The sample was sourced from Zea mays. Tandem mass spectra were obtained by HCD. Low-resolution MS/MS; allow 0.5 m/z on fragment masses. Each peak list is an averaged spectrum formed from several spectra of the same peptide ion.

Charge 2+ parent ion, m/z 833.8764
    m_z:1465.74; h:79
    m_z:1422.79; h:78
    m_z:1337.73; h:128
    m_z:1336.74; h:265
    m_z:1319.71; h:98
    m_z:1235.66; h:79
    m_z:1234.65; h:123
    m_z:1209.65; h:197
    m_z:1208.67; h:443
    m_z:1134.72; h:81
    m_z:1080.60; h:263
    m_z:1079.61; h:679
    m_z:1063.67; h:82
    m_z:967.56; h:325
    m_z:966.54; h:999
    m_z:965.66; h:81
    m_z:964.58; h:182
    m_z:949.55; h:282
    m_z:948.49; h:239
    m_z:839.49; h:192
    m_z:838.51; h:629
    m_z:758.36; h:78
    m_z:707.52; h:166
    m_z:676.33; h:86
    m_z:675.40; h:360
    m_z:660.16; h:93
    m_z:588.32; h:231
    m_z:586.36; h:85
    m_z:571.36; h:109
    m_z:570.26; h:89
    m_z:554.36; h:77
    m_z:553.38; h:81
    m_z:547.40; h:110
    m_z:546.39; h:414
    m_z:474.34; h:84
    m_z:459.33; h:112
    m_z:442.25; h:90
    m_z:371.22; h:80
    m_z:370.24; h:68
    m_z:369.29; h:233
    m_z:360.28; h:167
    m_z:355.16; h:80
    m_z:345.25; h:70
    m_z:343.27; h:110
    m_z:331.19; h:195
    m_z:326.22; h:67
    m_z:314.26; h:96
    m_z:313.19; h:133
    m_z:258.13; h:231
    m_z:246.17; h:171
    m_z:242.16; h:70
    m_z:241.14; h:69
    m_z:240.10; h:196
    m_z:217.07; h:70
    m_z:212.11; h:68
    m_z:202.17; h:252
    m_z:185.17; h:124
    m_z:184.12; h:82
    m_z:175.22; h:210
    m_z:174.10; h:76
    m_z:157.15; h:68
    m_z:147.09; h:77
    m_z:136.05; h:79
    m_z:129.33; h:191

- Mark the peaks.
  966.54 y7; 1079.61 y8; 838.51 y6; 1208.67 y9; 546.39 y4; 675.40 y5; 967.56 y7 isotope; 949.55 y7-NH3; 1336.74 y10; 1080.60 y8 isotope; 202.17 b2; 948.49 y7-H2O; 588.32 b5; 175.22 y1; 1209.65 y9 isotope; 331.19 b3; 839.49 y6 isotope; 246.17 y2; 360.28 y3; 313.19 b3-H2O; 1337.73 y10 isotope; 185.17 b2-NH3; 459.33 b4; 547.40 y4 isotope; 343.27 y3-NH3; 571.36 b5-NH3; 1319.71 y10-NH3; 442.25 b4-NH3; 570.26 b5-H2O; 676.33 y5 isotope; 184.12 b2-H2O; 136.05 Imm-Y; 1465.74 y11; 174.10 a2; 157.15 y1-H2O

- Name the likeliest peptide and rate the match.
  {"NSEQEIQYEWNAR": "confident, 99%"}